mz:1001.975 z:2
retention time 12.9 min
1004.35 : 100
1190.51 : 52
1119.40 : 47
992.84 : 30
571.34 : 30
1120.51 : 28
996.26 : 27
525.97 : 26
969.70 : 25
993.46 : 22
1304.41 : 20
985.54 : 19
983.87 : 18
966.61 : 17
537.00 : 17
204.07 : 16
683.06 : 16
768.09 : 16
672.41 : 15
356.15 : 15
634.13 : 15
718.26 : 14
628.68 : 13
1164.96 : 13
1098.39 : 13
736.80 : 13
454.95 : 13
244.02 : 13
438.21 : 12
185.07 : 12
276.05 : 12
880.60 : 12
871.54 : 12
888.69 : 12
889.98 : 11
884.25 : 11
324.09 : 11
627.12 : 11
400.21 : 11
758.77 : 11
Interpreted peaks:
m/z 1004.35: y(10)
m/z 1119.40: y(11)
m/z 1190.51: y(12)
m/z 880.60: y(17)^2+
m/z 244.02: b(3)
m/z 571.34: b(6)
m/z 884.25: b(9)
m/z 871.54: y(17)-H2O^2+
m/z 454.95: b(5)-NH3
m/z 683.06: b(7)-NH3
m/z 992.84: p-H2O^2+
m/z 1120.51: y(11) isotope
Call: GGENNVELAN(deam)GGKESTGNVR, probability 0.85
Modifications: deamidation on N10; Elemental formula: C79H131N27O34; Theoretical neutral mass: 2001.9352 Da; Intensity explained: 45%; Backbone bonds with an ion: 5 of 19; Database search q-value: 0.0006; Source protein: Uncharacterized protein, isoform B (Dmel\CG10600, B7YZX6); Organism: Drosophila melanogaster

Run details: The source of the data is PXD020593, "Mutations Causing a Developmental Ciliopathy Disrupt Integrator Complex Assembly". Species in the dataset: Drosophila melanogaster and Homo sapiens. The sample: strain: S2. Protein digestion was performed with trypsin. Data were collected on Orbitrap Fusion. Fragments were measured at unit resolution, so match them within 0.5 m/z.